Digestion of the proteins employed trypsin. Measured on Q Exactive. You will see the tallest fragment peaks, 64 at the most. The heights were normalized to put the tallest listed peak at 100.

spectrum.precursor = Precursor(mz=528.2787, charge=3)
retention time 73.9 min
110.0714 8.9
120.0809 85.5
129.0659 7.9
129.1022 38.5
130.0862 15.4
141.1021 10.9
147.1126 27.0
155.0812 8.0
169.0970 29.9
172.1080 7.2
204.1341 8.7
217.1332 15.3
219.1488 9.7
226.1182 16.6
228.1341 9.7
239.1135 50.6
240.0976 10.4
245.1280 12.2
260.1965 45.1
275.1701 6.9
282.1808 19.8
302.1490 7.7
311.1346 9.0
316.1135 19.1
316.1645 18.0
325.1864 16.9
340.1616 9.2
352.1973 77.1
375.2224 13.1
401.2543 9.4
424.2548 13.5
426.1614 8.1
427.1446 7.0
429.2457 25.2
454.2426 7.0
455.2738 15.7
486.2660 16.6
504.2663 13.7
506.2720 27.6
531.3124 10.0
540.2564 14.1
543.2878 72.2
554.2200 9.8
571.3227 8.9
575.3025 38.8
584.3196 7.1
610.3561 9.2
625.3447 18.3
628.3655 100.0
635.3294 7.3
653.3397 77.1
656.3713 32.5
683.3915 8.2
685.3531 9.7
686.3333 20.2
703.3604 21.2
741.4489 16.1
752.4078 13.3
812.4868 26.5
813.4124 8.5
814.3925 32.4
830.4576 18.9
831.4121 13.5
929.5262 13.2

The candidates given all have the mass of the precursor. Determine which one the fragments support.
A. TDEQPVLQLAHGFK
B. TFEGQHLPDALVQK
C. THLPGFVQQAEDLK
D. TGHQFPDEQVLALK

Choice C (THLPGFVQQAEDLK). Looking at matched b and y ions, we get 1 for A, 2 for B, 12 for C and 2 for D.

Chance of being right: 0.99
Matched peaks:
m/z 110.0714: imm H
m/z 120.0809: imm F
m/z 129.1022: y(1)-H2O
m/z 130.0862: y(1)-NH3
m/z 147.1126: y(1)
m/z 155.0812: int PG
m/z 228.1341: int VQ
m/z 239.1135: b(2)
m/z 260.1965: y(2)
m/z 302.1490: int PGF
m/z 316.1135: int AED
m/z 352.1973: b(3)
m/z 375.2224: y(3)
m/z 504.2663: y(4)
m/z 506.2720: b(5)
m/z 575.3025: y(5)
m/z 625.3447: a(6)
m/z 635.3294: b(6)-H2O
m/z 653.3397: b(6)
m/z 685.3531: y(6)-H2O
m/z 686.3333: y(6)-NH3
m/z 703.3604: y(6)
m/z 752.4078: b(7)
m/z 813.4124: y(7)-H2O
m/z 814.3925: y(7)-NH3
m/z 831.4121: y(7)